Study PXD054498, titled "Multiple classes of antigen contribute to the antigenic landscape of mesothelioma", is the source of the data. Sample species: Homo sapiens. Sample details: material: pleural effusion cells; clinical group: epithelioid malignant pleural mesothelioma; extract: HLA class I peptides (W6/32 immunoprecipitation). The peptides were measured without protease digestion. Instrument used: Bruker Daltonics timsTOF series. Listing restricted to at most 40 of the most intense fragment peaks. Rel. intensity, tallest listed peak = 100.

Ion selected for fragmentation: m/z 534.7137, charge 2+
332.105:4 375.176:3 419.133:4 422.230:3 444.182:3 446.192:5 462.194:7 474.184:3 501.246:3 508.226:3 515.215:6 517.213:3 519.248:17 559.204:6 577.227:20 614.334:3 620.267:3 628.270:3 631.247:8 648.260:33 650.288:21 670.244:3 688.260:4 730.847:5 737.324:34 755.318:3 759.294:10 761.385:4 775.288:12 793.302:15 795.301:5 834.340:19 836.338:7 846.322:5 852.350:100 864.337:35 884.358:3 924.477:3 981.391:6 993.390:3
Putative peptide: SEDSMKDAW (prob. 99%)
Chemical formula: C44H65N11O18S; Error: -9.5 ppm; Intensity explained: 66%; Cleavages seen: 7 of 8; Order not fixed by the main ion series: K6-D7
Fragment ions:
mz,ion
519.248,y4
650.288,y5
737.324,y6
852.350,y7
981.391,y8
332.105,b3
419.133,b4
793.302,b7
864.337,b8
501.246,y4-H2O
834.340,y7-H2O
775.288,b7-H2O
846.322,b8-H2O
836.338,a8
462.194,internal-DSMK